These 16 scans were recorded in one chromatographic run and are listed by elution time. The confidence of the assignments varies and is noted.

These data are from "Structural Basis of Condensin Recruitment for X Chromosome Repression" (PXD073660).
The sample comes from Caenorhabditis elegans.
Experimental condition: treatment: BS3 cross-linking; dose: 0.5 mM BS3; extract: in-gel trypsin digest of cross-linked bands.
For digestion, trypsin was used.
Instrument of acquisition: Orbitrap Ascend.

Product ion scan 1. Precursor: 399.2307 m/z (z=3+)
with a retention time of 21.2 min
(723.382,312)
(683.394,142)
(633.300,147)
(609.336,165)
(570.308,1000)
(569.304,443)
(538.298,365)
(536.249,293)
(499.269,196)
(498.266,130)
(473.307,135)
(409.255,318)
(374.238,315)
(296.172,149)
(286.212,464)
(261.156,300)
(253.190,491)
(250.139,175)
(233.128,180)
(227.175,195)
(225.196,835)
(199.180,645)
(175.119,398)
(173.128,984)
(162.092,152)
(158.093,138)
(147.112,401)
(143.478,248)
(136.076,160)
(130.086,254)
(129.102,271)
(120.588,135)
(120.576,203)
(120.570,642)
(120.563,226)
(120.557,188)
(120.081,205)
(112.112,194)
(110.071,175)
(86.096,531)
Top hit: [Acetyl]-RPIEANVINK (likely)
Matched peaks: immonium L/I (86.096), y(1)-H2O (129.102), y(1)-NH3 (130.086), y(1) (147.112), y(2) (261.156), b(2) (296.172), y(3) (374.238), b(3) (409.255), y(4) (473.307), b(4) (538.298), b(5) (609.336), b(6) (723.382)

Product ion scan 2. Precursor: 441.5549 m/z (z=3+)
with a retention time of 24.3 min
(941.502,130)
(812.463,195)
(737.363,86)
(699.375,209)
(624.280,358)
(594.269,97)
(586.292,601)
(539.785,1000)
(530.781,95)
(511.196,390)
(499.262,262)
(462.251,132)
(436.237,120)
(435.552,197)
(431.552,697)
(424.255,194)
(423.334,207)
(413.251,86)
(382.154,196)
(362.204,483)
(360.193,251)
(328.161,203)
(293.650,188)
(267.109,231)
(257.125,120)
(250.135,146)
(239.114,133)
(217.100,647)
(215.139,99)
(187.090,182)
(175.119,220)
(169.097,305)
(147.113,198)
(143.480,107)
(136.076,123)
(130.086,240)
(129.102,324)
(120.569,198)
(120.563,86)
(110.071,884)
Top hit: [Delta:H(2)C(2)]-SMHELISHGGTK (probable)
PTMs: an acetaldehyde adduct on the N-terminus; Explained intensity: 71%; Cleavages seen: 8 of 11; Species: Caenorhabditis elegans
Matched peaks: immonium H (110.071), y(1)-H2O (129.102), y(1)-NH3 (130.086), y(1) (147.113), a(2) (217.100), int HE-CO (239.114), y(5)(2+) (250.135), int HE (267.109), y(6)(2+) (293.650), y(10)(3+) (360.193), y(4) (362.204), b(3) (382.154), p-H2O(3+) (435.552), y(9)-H2O(2+) (462.251), y(5) (499.262), b(4) (511.196), y(10)-H2O(2+) (530.781), y(10)(2+) (539.785), y(6) (586.292), b(5) (624.280), y(7) (699.375), b(6) (737.363), y(8) (812.463), y(9) (941.502)

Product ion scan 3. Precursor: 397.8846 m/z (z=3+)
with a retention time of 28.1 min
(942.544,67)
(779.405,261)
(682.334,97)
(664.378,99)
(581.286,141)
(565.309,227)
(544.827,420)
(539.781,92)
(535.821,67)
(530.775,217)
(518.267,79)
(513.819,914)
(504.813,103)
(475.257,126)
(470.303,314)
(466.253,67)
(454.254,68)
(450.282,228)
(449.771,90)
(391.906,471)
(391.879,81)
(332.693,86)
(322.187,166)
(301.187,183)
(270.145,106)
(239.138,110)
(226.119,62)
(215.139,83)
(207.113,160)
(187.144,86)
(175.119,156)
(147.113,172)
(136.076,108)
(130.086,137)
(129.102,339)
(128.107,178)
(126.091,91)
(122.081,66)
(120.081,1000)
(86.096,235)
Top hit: LEK[Acetyl]DVDKFR (possible) / [Acetyl]-LEKDVDKFR (unlikely)
Positional isomers that this scan does not fully resolve.
Species: Caenorhabditis elegans
Matched peaks for the leading candidate: immonium L/I (86.096), immonium F (120.081), immonium K(ac)-NH3 (126.091), y(1) (175.119), a(2) (215.139), y(2) (322.187), y(5)(2+) (332.693), p-H2O(3+) (391.879), y(3) (450.282), y(7)-H2O(2+) (466.253), y(7)(2+) (475.257), y(8)-H2O(2+) (530.775), y(8)(2+) (539.781), y(4) (565.309), y(5) (664.378), y(6) (779.405)

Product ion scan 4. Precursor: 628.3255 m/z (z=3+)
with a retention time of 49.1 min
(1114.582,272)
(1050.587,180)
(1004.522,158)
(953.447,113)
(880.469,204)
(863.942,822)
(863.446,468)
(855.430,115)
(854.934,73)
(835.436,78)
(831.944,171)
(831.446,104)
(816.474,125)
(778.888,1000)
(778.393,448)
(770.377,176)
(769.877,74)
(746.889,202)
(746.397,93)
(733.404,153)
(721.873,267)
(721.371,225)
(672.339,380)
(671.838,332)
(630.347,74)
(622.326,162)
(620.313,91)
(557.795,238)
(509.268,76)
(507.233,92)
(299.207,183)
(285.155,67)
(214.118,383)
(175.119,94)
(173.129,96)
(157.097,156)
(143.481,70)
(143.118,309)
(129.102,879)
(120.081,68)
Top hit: GVGLN[Deamidated]VNNPHFLIM[Oxidation]QGR (likely) / GVGLNVNN[Deamidated]PHFLIM[Oxidation]QGR (unlikely) / GVGLNVN[Deamidated]NPHFLIM[Oxidation]QGR (unlikely)
Positional isomers that this scan does not fully resolve.
Species: Caenorhabditis elegans
Matched peaks for the leading candidate: immonium F (120.081), a(2) (129.102), b(2) (157.097), y(1) (175.119), b(3) (214.118), y(4) (507.233), y(8)(2+) (509.268), y(9)(2+) (557.795), y(5) (620.313), p-H2O(3+) (622.326), y(11)(2+) (671.838), y(11)(2+)+i (672.339), y(12)(2+) (721.371), y(12)(2+)+i (721.873), y(6) (733.404), y(13)-CH4SO(2+) (746.889), y(13)-NH3(2+) (770.377), y(13)(2+) (778.888), y(7)-CH4SO (816.474), y(15)-CH4SO(2+) (831.944), b(16)(2+) (854.934), y(15)-NH3(2+) (855.430), y(7)-NH3 (863.446), y(15)(2+) (863.942), y(7) (880.469), y(9)-CH4SO (1050.587), y(9) (1114.582)

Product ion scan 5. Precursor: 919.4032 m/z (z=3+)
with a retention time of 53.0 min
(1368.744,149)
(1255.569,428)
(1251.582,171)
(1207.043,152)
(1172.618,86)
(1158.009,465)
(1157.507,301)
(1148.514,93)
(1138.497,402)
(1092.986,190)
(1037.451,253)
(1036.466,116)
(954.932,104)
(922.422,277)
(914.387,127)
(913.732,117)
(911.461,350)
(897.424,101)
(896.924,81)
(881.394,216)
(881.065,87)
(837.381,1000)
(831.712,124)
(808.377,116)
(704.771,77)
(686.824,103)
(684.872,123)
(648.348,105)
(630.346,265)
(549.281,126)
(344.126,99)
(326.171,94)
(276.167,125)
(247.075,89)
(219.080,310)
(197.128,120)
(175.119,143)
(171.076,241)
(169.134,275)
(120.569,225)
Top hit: not identified

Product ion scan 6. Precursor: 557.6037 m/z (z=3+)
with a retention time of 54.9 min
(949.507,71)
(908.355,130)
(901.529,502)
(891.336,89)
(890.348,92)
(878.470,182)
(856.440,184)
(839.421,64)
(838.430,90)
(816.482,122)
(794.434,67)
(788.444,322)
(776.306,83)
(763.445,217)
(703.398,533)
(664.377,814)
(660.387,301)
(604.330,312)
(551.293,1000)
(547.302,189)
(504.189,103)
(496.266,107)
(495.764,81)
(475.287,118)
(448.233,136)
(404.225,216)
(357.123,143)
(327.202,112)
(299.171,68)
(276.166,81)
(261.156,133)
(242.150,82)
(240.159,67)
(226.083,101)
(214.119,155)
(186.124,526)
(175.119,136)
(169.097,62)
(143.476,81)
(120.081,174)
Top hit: [Carbamidomethyl]-QGMFSNADVLFQTR (unlikely) / QGM[Carbamidomethyl]FSNADVLFQTR (unlikely)
Positional isomers that this scan does not fully resolve.
Matched peaks for the leading candidate: immonium F (120.081), y(1) (175.119), b(2)-NH3 (226.083), y(2) (276.166), b(3)-NH3 (357.123), y(3) (404.225), b(4)-NH3 (504.189), y(4) (551.293), y(5) (664.377), y(6) (763.445), b(7)-NH3 (776.306), y(7) (878.470), b(8)-H2O (890.348), b(8)-NH3 (891.336), b(8) (908.355), y(8) (949.507)

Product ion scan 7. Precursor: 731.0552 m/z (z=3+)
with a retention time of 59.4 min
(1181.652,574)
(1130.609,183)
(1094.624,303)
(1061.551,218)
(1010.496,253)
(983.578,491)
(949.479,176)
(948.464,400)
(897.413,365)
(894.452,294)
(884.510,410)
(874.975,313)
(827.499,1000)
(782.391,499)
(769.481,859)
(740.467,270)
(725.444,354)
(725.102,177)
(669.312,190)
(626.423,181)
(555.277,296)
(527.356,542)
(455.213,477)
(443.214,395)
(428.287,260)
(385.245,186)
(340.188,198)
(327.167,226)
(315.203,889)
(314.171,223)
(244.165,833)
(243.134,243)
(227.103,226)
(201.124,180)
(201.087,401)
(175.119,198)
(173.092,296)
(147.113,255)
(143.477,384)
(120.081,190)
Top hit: AEIEPEIDLSN[Ammonia-loss]GLSNVVIAPK (likely)
Matched peaks: y(1) (147.113), a(2) (173.092), b(2) (201.087), int LS (201.124), int EP (227.103), int EI (243.134), y(2) (244.165), b(3) (314.171), y(3) (315.203), int IEP (340.188), y(4) (428.287), b(4) (443.214), int PEID (455.213), y(5) (527.356), y(6) (626.423), b(6) (669.312), y(7) (740.467), b(7) (782.391), y(8) (827.499), y(17)(2+) (874.975), b(8) (897.413), b(9) (1010.496), y(11) (1094.624), y(12) (1181.652)

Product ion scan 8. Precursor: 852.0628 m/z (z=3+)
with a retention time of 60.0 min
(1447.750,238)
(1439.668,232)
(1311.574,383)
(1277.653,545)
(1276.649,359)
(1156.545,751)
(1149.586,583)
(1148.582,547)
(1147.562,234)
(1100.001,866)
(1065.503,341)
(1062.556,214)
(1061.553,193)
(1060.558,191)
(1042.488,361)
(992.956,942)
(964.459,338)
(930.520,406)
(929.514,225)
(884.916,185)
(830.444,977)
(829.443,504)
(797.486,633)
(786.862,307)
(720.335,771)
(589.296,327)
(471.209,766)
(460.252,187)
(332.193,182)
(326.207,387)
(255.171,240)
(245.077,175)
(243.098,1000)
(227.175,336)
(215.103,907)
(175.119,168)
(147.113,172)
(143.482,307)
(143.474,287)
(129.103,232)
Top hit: [Acetyl]-AELDVSESELKDMTIMMEQGQK (likely)
Matched peaks: y(1)-H2O (129.103), y(1) (147.113), a(2) (215.103), b(2) (243.098), y(3) (332.193), y(4) (460.252), b(4) (471.209), y(5) (589.296), y(6) (720.335), b(14)-H2O(2+) (786.862), y(15)(2+) (884.916), y(8) (964.459), y(17)(2+) (992.956), y(18)(2+) (1042.488), y(9) (1065.503), y(19)(2+) (1100.001), y(20)(2+) (1156.545), y(11) (1311.574), y(12) (1439.668)

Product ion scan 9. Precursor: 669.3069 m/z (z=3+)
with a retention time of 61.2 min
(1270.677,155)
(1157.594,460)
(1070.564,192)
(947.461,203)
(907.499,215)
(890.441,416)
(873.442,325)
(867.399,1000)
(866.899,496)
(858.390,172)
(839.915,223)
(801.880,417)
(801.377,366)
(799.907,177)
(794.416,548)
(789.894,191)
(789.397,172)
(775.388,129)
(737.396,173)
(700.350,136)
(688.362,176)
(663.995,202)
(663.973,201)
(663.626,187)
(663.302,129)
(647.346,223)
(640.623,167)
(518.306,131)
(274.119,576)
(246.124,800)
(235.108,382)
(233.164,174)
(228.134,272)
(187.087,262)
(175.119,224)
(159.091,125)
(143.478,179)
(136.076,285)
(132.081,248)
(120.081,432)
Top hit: SWMSDFIVLNSSESLPR and a potassium ion in place of a proton (+37.956 Da), position not fixed by the fragments (unlikely)
Matched peaks: immonium F (120.081), immonium W (159.091), y(1) (175.119), y(4)-NH3(2+) (228.134), a(2) (246.124), b(2) (274.119), p-H2O(3+) (663.302), p-NH3(3+) (663.626), y(6) (688.362), y(7) (775.388), y(14)(2+) (801.377), y(14)(2+)+i (801.880), y(15)-NH3(2+) (858.390), y(15)(2+) (866.899), y(15)(2+)+i (867.399)

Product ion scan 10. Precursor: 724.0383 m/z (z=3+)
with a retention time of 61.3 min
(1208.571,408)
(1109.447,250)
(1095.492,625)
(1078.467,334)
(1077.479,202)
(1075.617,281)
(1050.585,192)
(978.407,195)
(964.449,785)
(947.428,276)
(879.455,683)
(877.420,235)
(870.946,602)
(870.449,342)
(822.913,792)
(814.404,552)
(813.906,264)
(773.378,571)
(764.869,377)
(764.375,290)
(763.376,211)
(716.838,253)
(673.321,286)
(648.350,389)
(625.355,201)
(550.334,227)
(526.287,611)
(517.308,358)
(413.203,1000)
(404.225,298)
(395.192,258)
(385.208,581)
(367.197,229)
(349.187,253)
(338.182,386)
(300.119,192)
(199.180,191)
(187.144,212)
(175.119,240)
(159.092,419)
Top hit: EST[Dehydrated]ILVLSHLMSNDMIQTR (unlikely) / ES[Dehydrated]TILVLSHLMSNDMIQTR (unlikely) / E[Dehydrated]STILVLSHLMSNDMIQTR (unlikely)
Positional isomers that this scan does not fully resolve.
Species: Caenorhabditis elegans
Matched peaks for the leading candidate: y(1) (175.119), b(3) (300.119), int LSH (338.182), a(4) (385.208), b(4)-H2O (395.192), y(3) (404.225), b(4) (413.203), y(4) (517.308), b(5) (526.287), b(6) (625.355), y(5) (648.350), y(11)(2+) (673.321), y(12)(2+) (716.838), y(6) (763.376), y(13)-H2O(2+) (764.375), y(13)-NH3(2+) (764.869), y(13)(2+) (773.378), y(14)-H2O(2+) (813.906), y(14)-NH3(2+) (814.404), y(14)(2+) (822.913), y(15)-H2O(2+) (870.449), y(15)-NH3(2+) (870.946), y(7) (877.420), y(15)(2+) (879.455), y(8)-NH3 (947.428), y(8) (964.449), b(10) (1075.617), y(9)-H2O (1077.479), y(9)-NH3 (1078.467), y(9) (1095.492), y(10) (1208.571)

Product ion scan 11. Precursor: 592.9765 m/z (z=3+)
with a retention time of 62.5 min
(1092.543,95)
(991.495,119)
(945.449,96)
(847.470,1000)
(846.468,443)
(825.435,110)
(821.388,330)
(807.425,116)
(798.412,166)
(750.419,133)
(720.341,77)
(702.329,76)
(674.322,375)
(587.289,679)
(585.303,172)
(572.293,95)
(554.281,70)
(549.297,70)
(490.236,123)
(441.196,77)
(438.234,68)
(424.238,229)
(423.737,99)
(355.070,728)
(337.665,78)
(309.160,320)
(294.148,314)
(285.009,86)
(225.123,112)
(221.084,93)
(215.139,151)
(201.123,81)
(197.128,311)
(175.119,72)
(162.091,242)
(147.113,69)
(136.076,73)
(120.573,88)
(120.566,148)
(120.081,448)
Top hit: [Acetyl]-SITDILTGLFSPGSGNR (likely)
Matched peaks: immonium F (120.081), y(1) (175.119), a(2) (215.139), b(2)-H2O (225.123), y(6)(2+) (294.148), y(7)(2+) (337.665), b(4)-H2O (441.196), y(5) (490.236), b(5)-H2O (554.281), b(5) (572.293), y(6) (587.289), y(7) (674.322), y(8) (821.388), b(8)-H2O (825.435), y(10) (991.495), y(11) (1092.543)

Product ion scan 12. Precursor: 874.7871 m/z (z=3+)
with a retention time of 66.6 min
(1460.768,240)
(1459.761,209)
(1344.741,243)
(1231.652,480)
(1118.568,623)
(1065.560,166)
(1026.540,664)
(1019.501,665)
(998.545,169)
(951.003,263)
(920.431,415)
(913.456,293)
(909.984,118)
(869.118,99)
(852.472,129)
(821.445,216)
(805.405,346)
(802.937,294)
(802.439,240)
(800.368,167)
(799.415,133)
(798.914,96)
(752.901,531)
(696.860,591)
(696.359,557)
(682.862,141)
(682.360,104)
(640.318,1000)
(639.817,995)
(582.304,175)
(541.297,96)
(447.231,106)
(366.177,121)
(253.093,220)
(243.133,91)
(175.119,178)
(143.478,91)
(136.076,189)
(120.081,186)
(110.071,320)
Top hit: RE[Carbamidomethyl]FYFLIHDILVVDSLEEATR (possible) / [Carbamidomethyl]-REFYFLIHDILVVDSLEEATR (unlikely)
Positional isomers that this scan does not fully resolve.
Matched peaks for the leading candidate: immonium H (110.071), immonium F (120.081), immonium Y (136.076), y(1) (175.119), int LE (243.133), int HD (253.093), int IHD (366.177), b(8)(2+) (582.304), b(9)(2+) (639.817), b(9)(2+)+i (640.318), b(10)(2+) (696.359), b(10)(2+)+i (696.860), b(11)(2+) (752.901), y(14)(2+) (798.914), y(14)(2+)+i (799.415), b(5) (800.368), b(12)(2+) (802.439), b(12)(2+)+i (802.937), y(7) (805.405), p-NH3(3+) (869.118), b(6) (913.456), y(8) (920.431), a(7) (998.545), y(9) (1019.501), b(7) (1026.540), y(10) (1118.568), y(11) (1231.652), y(12) (1344.741), y(13) (1459.761), y(13)+i (1460.768)

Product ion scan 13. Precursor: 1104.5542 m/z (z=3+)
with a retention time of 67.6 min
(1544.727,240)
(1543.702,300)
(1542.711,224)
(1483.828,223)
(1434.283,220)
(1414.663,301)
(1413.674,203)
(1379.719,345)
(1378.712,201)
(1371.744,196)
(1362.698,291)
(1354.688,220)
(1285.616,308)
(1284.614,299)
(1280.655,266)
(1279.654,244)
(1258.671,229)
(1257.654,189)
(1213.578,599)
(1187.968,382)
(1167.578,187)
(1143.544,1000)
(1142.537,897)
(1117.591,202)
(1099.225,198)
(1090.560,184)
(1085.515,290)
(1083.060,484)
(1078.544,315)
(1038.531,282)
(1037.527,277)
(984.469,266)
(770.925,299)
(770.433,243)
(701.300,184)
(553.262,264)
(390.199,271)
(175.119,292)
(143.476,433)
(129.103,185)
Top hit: ITTVLNMKPEEILGMVEEAAGTK[Formyl]M[Oxidation]YDQKK (unlikely) / ITTVLNMKPEEILGMVEEAAGTKM[Oxidation]YDQK[Formyl]K (unlikely)
Positional isomers that this scan does not fully resolve.
Matched peaks for the leading candidate: y(1)-H2O (129.103), b(14)(2+) (770.433), y(7) (984.469), y(9)-CH4SO (1078.544), y(8) (1085.515), y(9) (1142.537), y(9)+i (1143.544), y(10) (1213.578), y(11) (1284.614), y(11)+i (1285.616), y(12) (1413.674), y(13) (1542.711), y(13)+i (1543.702)

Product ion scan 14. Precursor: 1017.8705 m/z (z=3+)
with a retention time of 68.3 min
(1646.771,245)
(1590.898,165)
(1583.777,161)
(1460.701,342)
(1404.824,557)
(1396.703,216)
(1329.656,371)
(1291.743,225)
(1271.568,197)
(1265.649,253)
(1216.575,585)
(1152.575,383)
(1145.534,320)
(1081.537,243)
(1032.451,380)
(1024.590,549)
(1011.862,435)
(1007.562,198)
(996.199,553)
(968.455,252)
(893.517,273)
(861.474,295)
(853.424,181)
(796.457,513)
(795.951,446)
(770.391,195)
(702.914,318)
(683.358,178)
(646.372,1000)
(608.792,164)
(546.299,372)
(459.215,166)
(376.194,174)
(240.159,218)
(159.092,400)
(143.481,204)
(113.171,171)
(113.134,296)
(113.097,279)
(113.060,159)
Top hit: RRPIEANVINKLWMIALDM[Oxidation]SHGINSR at M+1 (probable)
PTMs: oxidation on M19; Elemental formula: C132H220N42O37S2; Explained intensity: 74%; Cleavages seen: 12 of 25; Species: Caenorhabditis elegans
Matched peaks: immonium W (159.092), y(3) (376.194), y(8)(2+) (459.215), y(5) (546.299), y(11)(2+) (608.792), b(11)(2+) (646.372), y(6) (683.358), b(12)(2+) (702.914), y(7) (770.391), b(13)(2+) (795.951), b(13)(2+)+i (796.457), y(8)-CH4SO (853.424), b(14)(2+) (861.474), y(9)-CH4SO (968.455), p-NH3(3+) (1011.862), y(9) (1032.451), y(10)-CH4SO (1081.537), y(10) (1145.534), y(11)-CH4SO (1152.575), y(11) (1216.575), y(12)-CH4SO (1265.649), b(11) (1291.743), y(12) (1329.656), y(13)-CH4SO (1396.703), b(12) (1404.824), y(13) (1460.701), b(13) (1590.898), y(14) (1646.771)

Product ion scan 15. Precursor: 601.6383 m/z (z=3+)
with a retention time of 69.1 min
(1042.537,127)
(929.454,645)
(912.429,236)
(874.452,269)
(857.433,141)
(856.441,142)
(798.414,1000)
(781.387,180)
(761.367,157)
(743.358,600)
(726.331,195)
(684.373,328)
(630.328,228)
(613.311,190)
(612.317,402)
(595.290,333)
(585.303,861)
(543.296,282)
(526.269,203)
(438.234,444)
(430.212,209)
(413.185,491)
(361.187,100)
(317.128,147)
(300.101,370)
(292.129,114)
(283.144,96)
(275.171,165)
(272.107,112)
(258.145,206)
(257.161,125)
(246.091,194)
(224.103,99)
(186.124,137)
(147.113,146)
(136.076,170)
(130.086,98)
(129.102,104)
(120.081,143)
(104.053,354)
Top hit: QM[Carbamidomethyl]LISMLMNVFYQK (possible) / [Carbamidomethyl]-QMLISMLMNVFYQK (unlikely)
Positional isomers that this scan does not fully resolve.
Matched peaks for the leading candidate: immonium M (104.053), immonium F (120.081), y(1)-H2O (129.102), y(1)-NH3 (130.086), immonium Y (136.076), y(1) (147.113), int MN (246.091), y(2)-H2O (257.161), y(2)-NH3 (258.145), y(2) (275.171), int YQ (292.129), b(2)-NH3 (300.101), b(2) (317.128), int NVF (361.187), b(3)-NH3 (413.185), b(3) (430.212), y(3) (438.234), b(4)-NH3 (526.269), b(4) (543.296), y(4) (585.303), b(5)-H2O (612.317), b(5) (630.328), y(5) (684.373), b(6)-H2O (743.358), b(6) (761.367), y(6)-NH3 (781.387), y(6) (798.414), b(7)-H2O (856.441), b(7)-NH3 (857.433), b(7) (874.452), y(7)-NH3 (912.429), y(7) (929.454), y(8) (1042.537)

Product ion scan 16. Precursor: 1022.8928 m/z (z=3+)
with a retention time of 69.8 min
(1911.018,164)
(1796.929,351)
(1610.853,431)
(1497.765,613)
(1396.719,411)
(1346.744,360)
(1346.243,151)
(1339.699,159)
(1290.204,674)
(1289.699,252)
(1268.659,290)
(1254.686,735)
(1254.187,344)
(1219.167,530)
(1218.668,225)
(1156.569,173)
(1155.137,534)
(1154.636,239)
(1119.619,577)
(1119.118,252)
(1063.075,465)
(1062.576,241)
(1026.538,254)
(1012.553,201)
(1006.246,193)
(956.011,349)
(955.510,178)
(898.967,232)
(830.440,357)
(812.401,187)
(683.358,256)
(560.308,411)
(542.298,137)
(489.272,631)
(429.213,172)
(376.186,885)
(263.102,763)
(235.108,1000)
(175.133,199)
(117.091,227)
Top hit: [Acetyl]-GYILAAQALTLLWLTGALETLEGHSNLR (possible)
Matched peaks: a(2) (235.108), b(2) (263.102), b(3) (376.186), b(4) (489.272), b(5)-H2O (542.298), b(5) (560.308), y(6) (683.358), y(7) (812.401), b(8) (830.440), y(16)(2+) (898.967), y(17)(2+) (955.510), y(17)(2+)+i (956.011), y(9) (1026.538), y(19)(2+) (1062.576), y(19)(2+)+i (1063.075), y(20)(2+) (1119.118), y(20)(2+)+i (1119.619), y(21)(2+) (1154.636), y(21)(2+)+i (1155.137), y(22)(2+) (1218.668), y(22)(2+)+i (1219.167), y(23)(2+) (1254.187), y(23)(2+)+i (1254.686), y(11) (1268.659), b(24)(2+) (1289.699), b(24)(2+)+i (1290.204), y(12) (1339.699), y(25)(2+) (1346.243), y(25)(2+)+i (1346.744), y(13) (1396.719), y(14) (1497.765), y(15) (1610.853), y(16) (1796.929)